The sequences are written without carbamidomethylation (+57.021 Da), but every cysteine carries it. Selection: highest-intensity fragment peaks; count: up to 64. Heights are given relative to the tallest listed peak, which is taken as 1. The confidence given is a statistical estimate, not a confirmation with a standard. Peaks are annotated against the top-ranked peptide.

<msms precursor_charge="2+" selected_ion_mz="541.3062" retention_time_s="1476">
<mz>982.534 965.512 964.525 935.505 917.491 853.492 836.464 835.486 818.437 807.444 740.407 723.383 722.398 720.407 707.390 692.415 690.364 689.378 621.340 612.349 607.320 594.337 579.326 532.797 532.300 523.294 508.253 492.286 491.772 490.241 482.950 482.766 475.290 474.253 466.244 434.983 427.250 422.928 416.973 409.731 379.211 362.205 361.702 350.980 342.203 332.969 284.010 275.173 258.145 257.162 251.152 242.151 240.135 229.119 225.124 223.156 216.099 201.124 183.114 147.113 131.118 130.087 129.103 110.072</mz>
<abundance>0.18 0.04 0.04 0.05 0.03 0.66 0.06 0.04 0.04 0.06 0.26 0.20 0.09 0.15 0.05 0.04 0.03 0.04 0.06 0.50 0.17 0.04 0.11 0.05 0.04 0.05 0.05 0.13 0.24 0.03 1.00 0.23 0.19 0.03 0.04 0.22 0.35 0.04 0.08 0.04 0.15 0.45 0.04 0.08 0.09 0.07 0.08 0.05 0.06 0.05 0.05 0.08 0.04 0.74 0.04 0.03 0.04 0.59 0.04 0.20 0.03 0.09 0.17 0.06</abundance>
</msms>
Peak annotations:
| m/z | ion |
|---|---|
| 110.072 | Imm-H |
| 129.103 | y1-H2O |
| 130.087 | y1-NH3 |
| 147.113 | y1 |
| 201.124 | a2 |
| 216.099 | SQ internal |
| 223.156 | HI-CO internal |
| 229.119 | b2 |
| 242.151 | LQ internal |
| 251.152 | HI internal |
| 257.162 | y2-H2O |
| 258.145 | y2-NH3 |
| 275.173 | y2 |
| 342.203 | b3 |
| 361.702 | y6-H2O(2+) |
| 362.205 | y3 |
| 379.211 | LQH internal |
| 427.250 | y7(2+) |
| 466.244 | QHIS internal |
| 475.290 | y4 |
| 482.766 | y8-H2O(2+) |
| 491.772 | y8(2+) |
| 508.253 | ELQH internal |
| 532.300 | prec-H2O(2+) |
| 532.797 | prec-NH3(2+) |
| 579.326 | a5 |
| 594.337 | y5-H2O |
| 607.320 | b5 |
| 612.349 | y5 |
| 692.415 | a6 |
| 720.407 | b6 |
| 722.398 | y6-H2O |
| 723.383 | y6-NH3 |
| 740.407 | y6 |
| 807.444 | b7 |
| 835.486 | y7-H2O |
| 836.464 | y7-NH3 |
| 853.492 | y7 |
| 917.491 | b8-H2O |
| 935.505 | b8 |
| 964.525 | y8-H2O |
| 965.512 | y8-NH3 |
| 982.534 | y8 |
Peptide: VELQHISQK (prob. 99%)
Elemental formula: C47H80N14O15; Theoretical neutral mass: 1080.5928 Da; Mass error: +4.7 ppm; Intensity explained: 76%; Bonds covered: 8 of 8; Protein: Protein DBF4 homolog A (DBF4, Q9UBU7); Position in protein: 375-383; Organism: Homo sapiens; Observed mass: 1080.598 Da

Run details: Material from Homo sapiens was analysed. Cleavage enzyme: trypsin. Tandem mass spectra were obtained by HCD.